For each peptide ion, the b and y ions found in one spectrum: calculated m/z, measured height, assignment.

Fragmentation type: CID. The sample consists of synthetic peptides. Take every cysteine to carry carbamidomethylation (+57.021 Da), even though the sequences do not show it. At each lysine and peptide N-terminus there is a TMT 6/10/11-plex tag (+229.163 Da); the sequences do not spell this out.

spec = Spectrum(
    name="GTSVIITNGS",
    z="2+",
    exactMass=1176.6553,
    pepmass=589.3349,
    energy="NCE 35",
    peakList=[
    (378.162, 21, "y_4"),
    (475.271, 5, "b_3"),
    (491.246, 37, "y_5"),
    (574.340, 42, "b_4"),
    (604.330, 5, "y_6"),
    (687.424, 42, "b_5"),
    (800.508, 100, "b_6"),
    (901.556, 16, "b_7")
]
)

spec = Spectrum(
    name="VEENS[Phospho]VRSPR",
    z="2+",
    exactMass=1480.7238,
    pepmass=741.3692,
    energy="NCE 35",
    peakList=[
    (272.172, 17, "y_2"),
    (307.690, 2, "y_5(2+)"),
    (329.239, 11, "b_1"),
    (359.204, 20, "y_3"),
    (391.189, 3, "y_6(2+)"),
    (448.211, 3, "y_7(2+)"),
    (458.281, 37, "b_2"),
    (515.305, 9, "y_4"),
    (562.271, 8, "b_7(2+)"),
    (577.253, 6, "y_9(2+)"),
    (587.324, 35, "b_3"),
    (605.787, 11, "b_8(2+)"),
    (614.373, 58, "y_5"),
    (654.313, 28, "b_9(2+)"),
    (701.367, 100, "b_4"),
    (781.372, 7, "y_6"),
    (868.365, 3, "b_5"),
    (895.415, 21, "y_7"),
    (1024.457, 14, "y_8"),
    (1123.535, 7, "b_7"),
    (1153.500, 9, "y_9"),
    (1210.567, 6, "b_8"),
    (1307.619, 8, "b_9")
]
)

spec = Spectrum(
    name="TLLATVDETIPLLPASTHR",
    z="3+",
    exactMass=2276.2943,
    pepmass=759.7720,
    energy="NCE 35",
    peakList=[
    (391.219, 2, "y_7(2+)"),
    (444.302, 2, "b_2"),
    (447.761, 3, "y_8(2+)"),
    (496.288, 25, "y_9(2+)"),
    (500.258, 2, "y_4"),
    (552.830, 3, "y_10(2+)"),
    (557.386, 3, "b_3"),
    (571.295, 2, "y_5"),
    (603.354, 3, "y_11(2+)"),
    (628.423, 11, "b_4"),
    (668.347, 46, "y_6"),
    (725.388, 10, "y_13(2+)"),
    (729.471, 13, "b_5"),
    (781.432, 10, "y_7"),
    (828.539, 21, "b_6"),
    (894.516, 5, "y_8"),
    (943.566, 7, "b_7"),
    (974.049, 3, "y_18(2+)"),
    (991.568, 100, "y_9"),
    (1052.099, 2, "b_18(2+)"),
    (1072.609, 3, "b_8"),
    (1104.652, 3, "y_10"),
    (1173.656, 7, "b_9"),
    (1286.740, 11, "b_10")
]
)

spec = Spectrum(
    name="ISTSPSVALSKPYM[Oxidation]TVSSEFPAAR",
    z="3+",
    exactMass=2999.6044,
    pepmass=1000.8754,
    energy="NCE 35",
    peakList=[
    (343.254, 6, "b_1"),
    (414.246, 8, "y_4"),
    (430.286, 6, "b_2"),
    (531.334, 6, "b_3"),
    (532.772, 1, "y_10(2+)"),
    (561.314, 34, "y_5"),
    (606.290, 3, "y_11(2+)"),
    (618.366, 17, "b_4"),
    (690.357, 14, "y_6"),
    (736.348, 4, "y_13(2+)"),
    (765.469, 100, "b_11(2+)"),
    (777.389, 6, "y_7"),
    (802.451, 7, "b_6"),
    (813.995, 6, "b_12(2+)"),
    (864.421, 14, "y_8"),
    (895.527, 7, "b_13(2+)"),
    (901.519, 10, "b_7"),
    (914.977, 13, "y_14(2+)"),
    (958.493, 15, "y_15(2+)"),
    (963.489, 10, "y_9"),
    (969.045, 20, "b_14(2+)"),
    (972.556, 16, "b_8"),
    (1015.035, 5, "y_16(2+)"),
    (1019.568, 11, "b_15(2+)"),
    (1050.553, 9, "y_17(2+)"),
    (1064.537, 8, "y_10"),
    (1069.103, 14, "b_16(2+)"),
    (1085.640, 11, "b_9"),
    (1100.088, 2, "y_18(2+)"),
    (1112.619, 4, "b_17(2+)"),
    (1143.604, 1, "y_19(2+)"),
    (1156.135, 3, "b_18(2+)"),
    (1172.672, 10, "b_10"),
    (1192.130, 17, "y_20(2+)"),
    (1211.573, 6, "y_11"),
    (1220.656, 27, "b_19(2+)"),
    (1235.646, 8, "y_21(2+)"),
    (1286.170, 10, "y_22(2+)"),
    (1294.190, 23, "b_20(2+)"),
    (1329.686, 37, "y_23(2+)"),
    (1342.717, 5, "b_21(2+)"),
    (1374.636, 5, "y_12"),
    (1378.235, 6, "b_22(2+)"),
    (1413.754, 13, "b_23(2+)"),
    (1471.689, 33, "y_13"),
    (1529.930, 4, "b_11"),
    (1915.979, 3, "y_15")
]
)